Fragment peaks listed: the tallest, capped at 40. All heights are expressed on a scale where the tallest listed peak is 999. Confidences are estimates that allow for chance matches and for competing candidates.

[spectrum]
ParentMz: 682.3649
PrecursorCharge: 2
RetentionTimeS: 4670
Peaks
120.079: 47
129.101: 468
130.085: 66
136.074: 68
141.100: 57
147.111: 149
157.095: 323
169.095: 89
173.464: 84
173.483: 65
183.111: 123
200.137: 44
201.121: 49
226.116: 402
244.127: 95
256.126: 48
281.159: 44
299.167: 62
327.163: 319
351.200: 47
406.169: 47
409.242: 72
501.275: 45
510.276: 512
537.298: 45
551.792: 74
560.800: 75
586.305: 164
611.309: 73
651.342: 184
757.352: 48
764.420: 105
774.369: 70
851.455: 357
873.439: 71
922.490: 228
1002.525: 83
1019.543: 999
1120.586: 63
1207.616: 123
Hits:
* [+43.0058]-LSTPASINQYVK [very likely]
Chemical formula: C60H98N16O20
Monoisotopic mass: 1362.7143 Da
Error: +0.7 ppm
Cleavages seen: 10 of 11
Protein: trypsin (ROHU_005031, A0A498LRA4)
Organism: Labeo rohita
Residues the ladder does not order: Y10-V11
Peak assignments:
m/z 147.111: y1
m/z 409.242: y3
m/z 537.298: y4
m/z 651.342: y5
m/z 764.420: y6
m/z 851.455: y7
m/z 922.490: y8
m/z 1019.543: y9
m/z 510.276: y9(2+)
m/z 1120.586: y10
m/z 560.800: y10(2+)
m/z 1207.616: y11
m/z 157.095: b1
m/z 244.127: b2
m/z 130.085: y1-17
m/z 1002.525: y9-17
m/z 501.275: y9-18(2+)
m/z 551.792: y10-18(2+)
m/z 226.116: b2-18
m/z 327.163: b3-18
m/z 129.101: a1
m/z 141.100: int PA-28
m/z 169.095: int PA
m/z 183.111: int SI-18
m/z 201.121: int SI
m/z 256.126: int PAS
m/z 406.169: int NQY
m/z 611.309: int PASINQ
m/z 136.074: imm Y

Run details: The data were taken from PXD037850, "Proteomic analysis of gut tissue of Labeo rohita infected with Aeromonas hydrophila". The sample analysed here came from Labeo rohita. Recorded for this sample: material: intestine tissue; treatment: vehicle (PBS injection); time: 48 hours post infection. Digestion protease: trypsin. Fragmentation: HCD; instrument: Orbitrap Fusion.